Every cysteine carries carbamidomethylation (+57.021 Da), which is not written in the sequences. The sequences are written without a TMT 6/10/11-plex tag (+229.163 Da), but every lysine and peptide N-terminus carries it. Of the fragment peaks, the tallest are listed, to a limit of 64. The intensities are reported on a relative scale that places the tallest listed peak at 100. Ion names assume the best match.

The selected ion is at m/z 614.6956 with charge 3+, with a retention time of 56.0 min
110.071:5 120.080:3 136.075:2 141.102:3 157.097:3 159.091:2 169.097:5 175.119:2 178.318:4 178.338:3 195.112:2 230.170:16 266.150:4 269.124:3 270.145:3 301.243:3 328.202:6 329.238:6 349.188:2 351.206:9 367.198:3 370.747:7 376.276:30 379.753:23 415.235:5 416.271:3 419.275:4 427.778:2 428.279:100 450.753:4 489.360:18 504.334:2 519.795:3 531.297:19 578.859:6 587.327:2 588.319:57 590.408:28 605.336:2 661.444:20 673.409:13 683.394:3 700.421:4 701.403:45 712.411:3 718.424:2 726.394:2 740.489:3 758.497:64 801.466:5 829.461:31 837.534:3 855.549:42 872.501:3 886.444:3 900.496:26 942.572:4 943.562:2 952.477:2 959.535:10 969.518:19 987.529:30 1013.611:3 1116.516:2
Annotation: PA-28 internal = 141.102, PA internal = 169.097, PP internal = 195.112, whole tag = 230.170, PPA internal = 266.150, PAT internal = 270.145, a1 = 301.243, b1 = 329.238, PPAT internal = 367.198, y5-18^2 = 370.747, y1 = 376.276, y5^2 = 379.753, b2 = 416.271, y6-18^2 = 419.275, y6^2 = 428.279, y2 = 489.360, b3 = 531.297, b4 = 588.319, y3 = 590.408, y4 = 661.444, a5 = 673.409, b5-18 = 683.394, b5 = 701.403, y5-18 = 740.489, y5 = 758.497, a6 = 801.466, b6 = 829.461, y6-18 = 837.534, y6 = 855.549, a7 = 872.501, b7 = 900.496, a8 = 959.535, b8-18 = 969.518, b8 = 987.529, y8 = 1013.611
Top hit: VSDGLQASPPATLK (0.99)
PTMs: only the fixed ones; Formula: C76[13C]8H142N18[15N]2O25; Monoisotopic mass: 1841.0664 Da; Backbone bonds with an ion: 13 of 13; Neutral mass: 1841.065 Da

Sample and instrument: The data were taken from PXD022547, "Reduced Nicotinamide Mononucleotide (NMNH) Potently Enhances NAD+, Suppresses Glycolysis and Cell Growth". The sample comes from Homo sapiens. The proteins had been digested by trypsin. Run on Orbitrap Fusion Lumos, fragmented with HCD.